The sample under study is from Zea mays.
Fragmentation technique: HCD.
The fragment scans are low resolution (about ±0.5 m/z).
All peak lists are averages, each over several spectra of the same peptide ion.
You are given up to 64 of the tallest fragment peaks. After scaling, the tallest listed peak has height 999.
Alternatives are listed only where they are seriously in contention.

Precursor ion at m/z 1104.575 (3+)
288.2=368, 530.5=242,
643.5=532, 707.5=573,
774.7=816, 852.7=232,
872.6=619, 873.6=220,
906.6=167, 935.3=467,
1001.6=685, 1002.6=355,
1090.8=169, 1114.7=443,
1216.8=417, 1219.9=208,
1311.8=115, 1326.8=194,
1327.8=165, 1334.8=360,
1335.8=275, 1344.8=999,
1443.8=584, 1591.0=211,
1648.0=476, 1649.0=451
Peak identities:
ion	m/z
y11	1344.8
b15-H2O++	774.7
y8	1001.6
y7	872.6
y12	1443.8
y5	643.5
y14	1648.0
b18++	935.3
y14 M+1	1649.0
y9	1114.7
y2	288.2
b12	1334.8
y8 M+1	1002.6
b12 M+1	1335.8
y4	530.5
b17-H2O++	852.7
y7 M+1	873.6
y13	1591.0
b11	1219.9
b21-H2O++	1090.8
Hits:
1. VHILTDGRDVLDGSSVGFVETLENDLLELR (good, 90%)
Intensity explained: 84%
Stretches of unproven order: V1-L11, G13-V16, E20-T21, N24-D25, L27-E28, L29-R30